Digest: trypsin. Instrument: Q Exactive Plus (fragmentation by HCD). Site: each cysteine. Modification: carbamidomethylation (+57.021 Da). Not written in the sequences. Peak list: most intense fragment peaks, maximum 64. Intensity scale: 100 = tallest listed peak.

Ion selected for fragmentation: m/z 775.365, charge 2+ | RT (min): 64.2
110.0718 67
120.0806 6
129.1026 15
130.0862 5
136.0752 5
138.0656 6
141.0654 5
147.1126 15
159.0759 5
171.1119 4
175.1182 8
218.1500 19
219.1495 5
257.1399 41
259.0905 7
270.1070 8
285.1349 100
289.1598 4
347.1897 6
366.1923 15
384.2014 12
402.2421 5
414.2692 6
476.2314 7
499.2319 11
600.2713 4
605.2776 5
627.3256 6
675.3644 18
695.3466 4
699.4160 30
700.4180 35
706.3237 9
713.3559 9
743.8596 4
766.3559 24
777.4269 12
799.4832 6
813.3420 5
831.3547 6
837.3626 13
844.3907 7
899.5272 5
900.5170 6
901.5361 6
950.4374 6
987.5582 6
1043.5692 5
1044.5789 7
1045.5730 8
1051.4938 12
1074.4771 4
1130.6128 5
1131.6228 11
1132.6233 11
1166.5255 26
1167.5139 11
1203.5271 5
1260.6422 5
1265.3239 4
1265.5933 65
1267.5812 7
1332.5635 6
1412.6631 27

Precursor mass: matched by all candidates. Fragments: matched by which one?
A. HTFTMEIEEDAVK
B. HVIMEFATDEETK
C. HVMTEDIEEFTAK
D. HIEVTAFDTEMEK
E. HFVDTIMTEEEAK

E, sequence HFVDTIMTEEEAK. Matched b and y ions per candidate: 2 for A, 2 for B, 4 for C, 2 for D and 21 for E.

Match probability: 0.99
What each peak is: y1 (147.1126) | y2 (218.1500) | y3 (347.1897) | y4 (476.2314) | y5 (605.2776) | y6 (706.3237) | y7 (837.3626) | y8 (950.4374) | y9 (1051.4938) | y10 (1166.5255) | y11 (1265.5933) | y12 (1412.6631) | b2 (285.1349) | b3 (384.2014) | b4 (499.2319) | b5 (600.2713) | b6 (713.3559) | b7 (844.3907) | b9 (1074.4771) | b10 (1203.5271) | b11 (1332.5635) | y1-H2O (129.1026) | y1-NH3 (130.0862) | b3-H2O (366.1923) | b6-H2O (695.3466) | a2 (257.1399) | precursor-H2O++ (766.3559) | int EE (259.0905) | imm(H) (110.0718) | imm(F) (120.0806)